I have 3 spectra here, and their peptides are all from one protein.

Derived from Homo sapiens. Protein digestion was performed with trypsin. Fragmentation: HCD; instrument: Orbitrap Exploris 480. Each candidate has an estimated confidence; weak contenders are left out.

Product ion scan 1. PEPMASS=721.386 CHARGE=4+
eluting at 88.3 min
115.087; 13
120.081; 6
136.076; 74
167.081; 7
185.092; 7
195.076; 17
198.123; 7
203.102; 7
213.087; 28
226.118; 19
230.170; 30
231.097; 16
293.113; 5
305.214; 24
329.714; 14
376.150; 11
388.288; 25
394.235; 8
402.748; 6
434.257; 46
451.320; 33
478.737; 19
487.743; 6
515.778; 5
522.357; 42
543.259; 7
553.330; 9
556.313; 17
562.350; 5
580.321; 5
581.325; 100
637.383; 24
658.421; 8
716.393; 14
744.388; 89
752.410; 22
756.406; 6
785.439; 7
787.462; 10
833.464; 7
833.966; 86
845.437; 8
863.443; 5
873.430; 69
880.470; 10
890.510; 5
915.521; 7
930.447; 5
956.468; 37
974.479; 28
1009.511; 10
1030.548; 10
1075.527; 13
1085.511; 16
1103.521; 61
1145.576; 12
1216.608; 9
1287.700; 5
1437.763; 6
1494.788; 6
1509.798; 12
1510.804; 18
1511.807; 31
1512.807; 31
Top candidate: [TMTpro]-EFYETEIPQK[TMTpro]EQDDAK[TMTpro] (near certain)
Peak annotations: immonium F = 120.081, immonium Y = 136.076, int PQ-CO = 198.123, int ET-CO = 203.102, int ET-H2O = 213.087, int PQ = 226.118, int ET = 231.097, int YE = 293.113, whole tag = 305.214, b1 = 434.257, y1 = 451.320, y2 = 522.357, a2 = 553.330, y9^3 = 556.313, int K[TMTpro]E = 562.350, b2 = 581.325, y3 = 637.383, int PQK[TMTpro] = 658.421, a3 = 716.393, b3 = 744.388, y4 = 752.410, y8^2 = 785.439, int PQK[TMTpro]E = 787.462, y9^2 = 833.966, a4 = 845.437, y5-NH3 = 863.443, b4 = 873.430, y5 = 880.470, y10^2 = 890.510, int PQK[TMTpro]EQ = 915.521, b5-H2O = 956.468, b5 = 974.479, y6 = 1009.511, int PQK[TMTpro]EQD = 1030.548, a6 = 1075.527, b6-H2O = 1085.511, b6 = 1103.521, b7 = 1216.608

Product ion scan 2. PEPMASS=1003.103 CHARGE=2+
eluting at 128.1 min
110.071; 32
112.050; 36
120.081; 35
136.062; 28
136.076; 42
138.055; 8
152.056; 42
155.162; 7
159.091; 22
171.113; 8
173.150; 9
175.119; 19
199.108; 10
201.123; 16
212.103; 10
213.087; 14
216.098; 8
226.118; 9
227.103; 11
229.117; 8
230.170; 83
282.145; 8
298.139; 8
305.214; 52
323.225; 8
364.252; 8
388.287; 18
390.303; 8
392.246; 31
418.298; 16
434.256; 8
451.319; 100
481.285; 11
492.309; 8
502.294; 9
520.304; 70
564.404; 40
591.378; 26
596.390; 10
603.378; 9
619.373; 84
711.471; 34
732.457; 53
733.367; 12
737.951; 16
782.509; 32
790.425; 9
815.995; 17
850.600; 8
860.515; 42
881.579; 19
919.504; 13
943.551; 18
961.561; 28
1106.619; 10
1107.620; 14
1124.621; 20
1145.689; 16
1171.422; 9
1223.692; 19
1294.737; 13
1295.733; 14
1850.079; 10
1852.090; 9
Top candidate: [TMTpro]-SQVLQTYVAFLK[TMTpro] (near certain)
Peak annotations: immonium F = 120.081, immonium Y = 136.076, int VA = 171.113, whole tag = 305.214, a1 = 364.252, b1 = 392.246, y1 = 451.319, a2 = 492.309, b2-H2O = 502.294, b2 = 520.304, y2 = 564.404, a3 = 591.378, b3 = 619.373, y3 = 711.471, b4 = 732.457, y4 = 782.509, b5 = 860.515, y5 = 881.579, b6-H2O = 943.551, b6 = 961.561, b7-H2O = 1106.619, b7-H2O 13C = 1107.620, b7 = 1124.621, y7 = 1145.689, b8 = 1223.692, b9 = 1294.737, b9 13C = 1295.733

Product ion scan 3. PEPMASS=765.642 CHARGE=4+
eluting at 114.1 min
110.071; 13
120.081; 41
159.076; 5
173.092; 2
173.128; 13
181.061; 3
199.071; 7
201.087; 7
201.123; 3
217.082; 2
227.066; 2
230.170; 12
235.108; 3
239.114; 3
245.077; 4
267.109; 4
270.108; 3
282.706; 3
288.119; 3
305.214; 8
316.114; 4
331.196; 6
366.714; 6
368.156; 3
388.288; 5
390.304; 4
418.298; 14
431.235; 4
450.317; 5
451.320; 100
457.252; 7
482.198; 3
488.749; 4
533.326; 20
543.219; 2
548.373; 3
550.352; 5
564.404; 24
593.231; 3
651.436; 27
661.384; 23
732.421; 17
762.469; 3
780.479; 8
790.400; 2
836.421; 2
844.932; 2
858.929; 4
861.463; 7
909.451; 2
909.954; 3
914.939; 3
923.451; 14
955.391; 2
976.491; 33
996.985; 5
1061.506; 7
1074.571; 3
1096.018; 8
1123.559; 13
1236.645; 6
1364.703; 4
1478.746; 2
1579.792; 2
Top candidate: [TMTpro]-IDQAEDFLQNTHEFESAESLK[TMTpro] (near certain)
Peak annotations: immonium H = 110.071, immonium F = 120.081, int SA = 159.076, int AE-CO = 173.092, int SL-CO = 173.128, int ES-H2O = 199.071, int AE = 201.087, int SL = 201.123, int ES = 217.082, int ED-H2O = 227.066, int TH = 239.114, int ED = 245.077, int HE = 267.109, int ESA-H2O = 270.108, y2^2 = 282.706, int ESA = 288.119, whole tag = 305.214, int AED = 316.114, int THE = 368.156, a1 = 390.304, b1 = 418.298, y1 = 451.320, int NTHE = 482.198, b2 = 533.326, int HEFE = 543.219, y2 = 564.404, y3 = 651.436, b3 = 661.384, b4 = 732.421, y4-H2O = 762.469, y4 = 780.479, b12^2 = 858.929, b5 = 861.463, b13-NH3^2 = 914.939, b13^2 = 923.451, b6 = 976.491, b14^2 = 996.985, b15^2 = 1061.506, b16-H2O^2 = 1096.018, b7 = 1123.559, b8 = 1236.645, b9 = 1364.703, b10 = 1478.746, b11 = 1579.792

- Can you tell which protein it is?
  Coiled-coil domain-containing protein 141 (CCDC141, Q6ZP82).